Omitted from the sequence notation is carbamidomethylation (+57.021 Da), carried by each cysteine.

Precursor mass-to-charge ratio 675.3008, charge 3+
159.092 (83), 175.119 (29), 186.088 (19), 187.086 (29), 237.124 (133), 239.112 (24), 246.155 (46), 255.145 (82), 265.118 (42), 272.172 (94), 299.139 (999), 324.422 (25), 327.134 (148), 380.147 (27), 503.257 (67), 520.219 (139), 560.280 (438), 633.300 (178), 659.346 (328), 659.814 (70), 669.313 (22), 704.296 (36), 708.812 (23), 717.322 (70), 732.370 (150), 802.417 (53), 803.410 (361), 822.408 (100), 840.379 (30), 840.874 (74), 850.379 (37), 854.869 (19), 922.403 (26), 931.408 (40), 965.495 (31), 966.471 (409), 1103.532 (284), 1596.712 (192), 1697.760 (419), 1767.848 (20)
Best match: unidentified
Observed mass: 2022.881 Da

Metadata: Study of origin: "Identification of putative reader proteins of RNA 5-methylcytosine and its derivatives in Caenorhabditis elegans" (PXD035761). The sample under study is from Caenorhabditis elegans. Experimental condition: material: whole worm lysate, RNA bait pulldown; time: gravid adult; medium: NGM plates with E. coli HB101. The proteins underwent trypsin digestion. Spectra from Q Exactive. Fragment m/z values are singly charged equivalents where a charge could be assigned, and as recorded otherwise.